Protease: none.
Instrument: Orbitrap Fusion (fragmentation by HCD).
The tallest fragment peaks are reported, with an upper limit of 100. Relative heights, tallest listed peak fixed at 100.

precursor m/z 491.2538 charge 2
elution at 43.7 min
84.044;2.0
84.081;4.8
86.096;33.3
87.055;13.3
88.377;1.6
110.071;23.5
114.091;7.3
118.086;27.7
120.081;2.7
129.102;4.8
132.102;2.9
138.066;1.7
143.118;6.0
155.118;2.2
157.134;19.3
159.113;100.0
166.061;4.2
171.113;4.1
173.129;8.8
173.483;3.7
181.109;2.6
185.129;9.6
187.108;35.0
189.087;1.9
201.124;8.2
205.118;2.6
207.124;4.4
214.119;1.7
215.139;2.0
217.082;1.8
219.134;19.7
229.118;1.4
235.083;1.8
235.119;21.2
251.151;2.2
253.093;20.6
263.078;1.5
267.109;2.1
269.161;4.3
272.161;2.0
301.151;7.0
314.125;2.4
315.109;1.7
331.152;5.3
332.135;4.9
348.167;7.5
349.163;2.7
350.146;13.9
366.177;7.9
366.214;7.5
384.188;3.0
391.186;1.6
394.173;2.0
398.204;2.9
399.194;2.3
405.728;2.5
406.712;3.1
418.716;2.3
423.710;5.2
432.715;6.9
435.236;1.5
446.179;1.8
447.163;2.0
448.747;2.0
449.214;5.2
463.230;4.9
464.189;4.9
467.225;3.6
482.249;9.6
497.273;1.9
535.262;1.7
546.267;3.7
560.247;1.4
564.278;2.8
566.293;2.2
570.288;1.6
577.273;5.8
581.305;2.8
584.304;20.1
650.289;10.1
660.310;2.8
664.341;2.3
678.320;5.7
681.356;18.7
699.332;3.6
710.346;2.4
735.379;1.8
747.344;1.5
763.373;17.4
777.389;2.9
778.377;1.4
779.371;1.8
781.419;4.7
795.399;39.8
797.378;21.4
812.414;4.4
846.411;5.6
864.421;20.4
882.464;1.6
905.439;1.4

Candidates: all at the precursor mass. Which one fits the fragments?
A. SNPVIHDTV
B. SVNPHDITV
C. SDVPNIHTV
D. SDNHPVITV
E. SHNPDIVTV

SVNPHDITV, listed as B. b and y ions matched in the spectrum: 7 for A, 13 for B, 6 for C, 6 for D and 5 for E.

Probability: 99%
Peak assignments: a2 159.113, y7 795.399, b2 187.108, L/I immonium 86.096, y1 118.086, H immonium 110.071, PH internal 235.119, HD internal 253.093, b8 864.421, y5 584.304, y2 219.134, y6 681.356, b7 763.373, PHD internal 350.146, N immonium 87.055, b6 650.289, parent-H2O++ 482.249, y2-H2O 201.124, HDI internal 366.177, b3 301.151, b8++ 432.715, b8-H2O 846.411, b8-H2O++ 423.710, NPHD internal 464.189, PHDI internal 463.230, PH-CO internal 207.124, HDIT internal 467.225, b4 398.204, y7-H2O 777.389, PHDIT internal 564.278, NPH internal 349.163, y5-H2O 566.293, IT internal 215.139, a7 735.379, VN internal 214.119, b5 535.262, y7-NH3 778.377, DI internal 229.118